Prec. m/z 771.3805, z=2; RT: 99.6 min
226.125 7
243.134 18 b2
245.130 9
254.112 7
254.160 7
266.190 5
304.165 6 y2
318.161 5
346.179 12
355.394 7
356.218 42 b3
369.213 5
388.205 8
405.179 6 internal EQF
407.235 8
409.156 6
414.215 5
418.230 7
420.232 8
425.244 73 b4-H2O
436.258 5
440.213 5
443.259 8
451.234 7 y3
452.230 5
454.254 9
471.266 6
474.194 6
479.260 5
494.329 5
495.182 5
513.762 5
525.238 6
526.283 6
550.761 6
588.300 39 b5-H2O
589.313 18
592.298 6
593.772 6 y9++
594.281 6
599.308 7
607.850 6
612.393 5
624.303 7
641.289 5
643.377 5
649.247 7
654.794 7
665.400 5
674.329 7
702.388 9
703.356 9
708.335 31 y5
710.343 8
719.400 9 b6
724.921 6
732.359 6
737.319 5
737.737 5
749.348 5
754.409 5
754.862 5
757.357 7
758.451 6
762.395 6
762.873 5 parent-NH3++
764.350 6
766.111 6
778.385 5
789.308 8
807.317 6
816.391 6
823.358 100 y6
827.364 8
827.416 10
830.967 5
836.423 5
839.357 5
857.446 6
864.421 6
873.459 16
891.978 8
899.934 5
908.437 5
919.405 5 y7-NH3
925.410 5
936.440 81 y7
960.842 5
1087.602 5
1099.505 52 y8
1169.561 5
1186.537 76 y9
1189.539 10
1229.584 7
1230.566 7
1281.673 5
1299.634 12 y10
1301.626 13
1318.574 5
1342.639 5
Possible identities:
  [Formyl]-TIISYIDEQFER | very likely
Formula: C69H104N16O24; Calculated mass: 1540.7409 Da; Explained intensity: 51%; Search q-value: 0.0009; Protein match: Septin-2 (SEPTIN2, Q15019); Taxon: Homo sapiens; Measured neutral mass: 1540.746 Da

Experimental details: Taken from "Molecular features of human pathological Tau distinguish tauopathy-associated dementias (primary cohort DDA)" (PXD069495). Sample species: Homo sapiens. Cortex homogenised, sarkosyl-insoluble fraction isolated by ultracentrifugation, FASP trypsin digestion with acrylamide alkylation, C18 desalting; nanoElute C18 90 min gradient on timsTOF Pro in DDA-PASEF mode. Conditions of this sample: material: cerebral cortex; clinical group: chronic traumatic encephalopathy; extract: sarkosyl-insoluble fraction. For digestion, trypsin was used. Tandem mass spectra were obtained on timsTOF Pro.